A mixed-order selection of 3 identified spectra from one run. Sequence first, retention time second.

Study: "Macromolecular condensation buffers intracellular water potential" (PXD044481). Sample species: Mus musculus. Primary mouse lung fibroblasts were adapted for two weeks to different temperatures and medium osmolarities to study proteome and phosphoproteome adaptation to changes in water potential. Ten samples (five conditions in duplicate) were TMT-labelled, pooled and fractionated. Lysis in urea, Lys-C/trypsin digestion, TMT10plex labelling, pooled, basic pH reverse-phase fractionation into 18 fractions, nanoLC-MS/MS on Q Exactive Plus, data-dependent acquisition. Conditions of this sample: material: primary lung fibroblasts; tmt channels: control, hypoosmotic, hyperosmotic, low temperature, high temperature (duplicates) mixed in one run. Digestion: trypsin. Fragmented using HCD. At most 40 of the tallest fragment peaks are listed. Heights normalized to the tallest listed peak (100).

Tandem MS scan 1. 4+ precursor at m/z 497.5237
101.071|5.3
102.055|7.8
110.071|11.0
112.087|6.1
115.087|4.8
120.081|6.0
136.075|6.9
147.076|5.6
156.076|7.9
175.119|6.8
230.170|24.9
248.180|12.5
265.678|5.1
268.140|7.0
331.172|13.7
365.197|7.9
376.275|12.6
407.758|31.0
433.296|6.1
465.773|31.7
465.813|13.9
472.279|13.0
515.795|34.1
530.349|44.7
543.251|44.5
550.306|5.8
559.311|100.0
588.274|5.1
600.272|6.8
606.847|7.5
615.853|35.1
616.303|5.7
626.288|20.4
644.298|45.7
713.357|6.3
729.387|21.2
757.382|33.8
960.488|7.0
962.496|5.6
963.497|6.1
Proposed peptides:
1. SSRPDTLLSSEQRPGK[+229.1629], probability 0.99
Fragment matches:
ion	m/z
y1	376.28
y2	433.30
y3	530.35
y3++	265.68
y5++	407.76
y6++	472.28
y7++	515.80
y8++	559.31
y9++	615.85
b3	331.17
b5	543.25
b6	644.30
b7	757.38
y8-H2O++	550.31
y9-H2O++	606.85
b6-H2O	626.29
a2	147.08
a6	616.30
a7	729.39
Imm-Q	101.07
Imm-E	102.06
Imm-R-NH3	112.09
cleaved tag	230.17
Elution time: 57.9 minutes

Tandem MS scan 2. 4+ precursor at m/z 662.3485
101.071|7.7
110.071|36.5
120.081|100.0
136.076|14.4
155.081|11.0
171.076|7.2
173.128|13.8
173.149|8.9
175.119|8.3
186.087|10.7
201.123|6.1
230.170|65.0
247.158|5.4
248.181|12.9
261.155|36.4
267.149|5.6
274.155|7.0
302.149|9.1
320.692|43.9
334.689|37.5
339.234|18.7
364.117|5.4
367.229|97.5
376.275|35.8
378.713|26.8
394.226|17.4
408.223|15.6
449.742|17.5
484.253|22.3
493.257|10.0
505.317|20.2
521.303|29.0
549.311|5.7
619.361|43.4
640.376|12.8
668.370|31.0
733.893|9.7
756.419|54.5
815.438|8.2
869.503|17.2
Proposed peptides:
1. [+229.1629]-HPGFFTSIGQM[+15.9949]TDLIHNEK[+229.1629], probability 0.99
Fragment matches:
ion	m/z
y1	376.28
y2	505.32
y3	619.36
y4	756.42
y4++	378.71
y5	869.50
y7++	549.31
b1	367.23
b3	521.30
b3++	261.16
b4	668.37
b4++	334.69
b5	815.44
b5++	408.22
b6-H2O++	449.74
b7-H2O++	493.26
a1	339.23
a4	640.38
PG internal	155.08
SI-CO internal	173.13
GQ internal	186.09
SI internal	201.12
PGF internal	302.15
M[+15.9949]TD internal	364.12
Imm-Q	101.07
Imm-H	110.07
Imm-F	120.08
cleaved tag	230.17
Elution time: 120.1 minutes

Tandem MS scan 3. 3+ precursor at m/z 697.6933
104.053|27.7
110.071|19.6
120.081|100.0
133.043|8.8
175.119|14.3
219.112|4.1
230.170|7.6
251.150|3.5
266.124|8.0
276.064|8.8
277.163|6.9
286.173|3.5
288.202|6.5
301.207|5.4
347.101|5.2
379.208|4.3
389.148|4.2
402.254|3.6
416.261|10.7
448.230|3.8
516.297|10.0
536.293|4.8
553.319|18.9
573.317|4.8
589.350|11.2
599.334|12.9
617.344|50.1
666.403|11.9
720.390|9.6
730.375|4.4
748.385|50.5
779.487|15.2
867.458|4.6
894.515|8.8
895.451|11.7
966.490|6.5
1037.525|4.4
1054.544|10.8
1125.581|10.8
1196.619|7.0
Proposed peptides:
1. [+229.1629]-ATGGTMFAAC[+57.0215]DLLHQLR, probability 0.99
Fragment matches:
ion	m/z
y1	175.12
y2	288.20
y3	416.26
y4	553.32
y4++	277.16
y5	666.40
y6	779.49
y7	894.52
y8	1054.54
y9	1125.58
y10	1196.62
b1	301.21
b2	402.25
b4	516.30
b5	617.34
b6	748.39
b7	895.45
b8	966.49
b9	1037.53
y4-NH3	536.29
b5-H2O	599.33
b6-H2O	730.38
a5	589.35
a6	720.39
a7	867.46
FA internal	219.11
LH internal	251.15
HQ internal	266.12
C[+57.0215]D internal	276.06
AC[+57.0215]D internal	347.10
LHQ internal	379.21
C[+57.0215]DL internal	389.15
Imm-M	104.05
Imm-H	110.07
Imm-F	120.08
Imm-C(cam)	133.04
cleaved tag	230.17
Elution time: 138.7 minutes